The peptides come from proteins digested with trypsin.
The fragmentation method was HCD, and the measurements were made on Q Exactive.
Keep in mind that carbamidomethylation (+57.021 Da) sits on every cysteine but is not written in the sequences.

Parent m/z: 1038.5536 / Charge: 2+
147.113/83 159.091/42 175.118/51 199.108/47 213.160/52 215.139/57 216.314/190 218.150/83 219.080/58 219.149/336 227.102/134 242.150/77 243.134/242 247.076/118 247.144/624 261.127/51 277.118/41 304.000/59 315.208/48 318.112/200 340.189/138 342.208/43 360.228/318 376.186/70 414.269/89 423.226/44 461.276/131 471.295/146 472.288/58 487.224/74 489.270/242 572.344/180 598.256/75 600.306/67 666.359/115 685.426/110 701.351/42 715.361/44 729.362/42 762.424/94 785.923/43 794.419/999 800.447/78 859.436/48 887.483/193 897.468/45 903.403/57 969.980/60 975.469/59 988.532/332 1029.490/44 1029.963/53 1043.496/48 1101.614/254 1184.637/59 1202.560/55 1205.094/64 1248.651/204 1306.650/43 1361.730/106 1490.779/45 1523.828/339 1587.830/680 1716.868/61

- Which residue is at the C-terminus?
  Lysine, written K.

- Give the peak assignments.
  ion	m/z
y1	147.113
int EP-CO	199.108
int VL	213.160
int LT	215.139
y2	218.150
a2	219.149
int EP	227.102
int LE	243.134
b2	247.144
int LM[Oxidation]	261.127
int LEP	340.189
b3	360.228
y4	414.269
a4	461.276
y5	471.295
int PELM[Oxidation]	487.224
b4	489.270
y6	572.344
int PELM[Oxidation]L	600.306
y7	685.426
int PELM[Oxidation]LT	701.351
b6	715.361
y15-CH4SO++	762.424
y15++	794.419
y8	800.447
y9	887.483
y10	988.532
y11	1101.614
y12	1248.651
y13	1361.730
y14	1490.779
y15-CH4SO	1523.828
y15	1587.830
y16	1716.868

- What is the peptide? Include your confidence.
  FVLEPELM[Oxidation]LTSDITGPVAK, 99%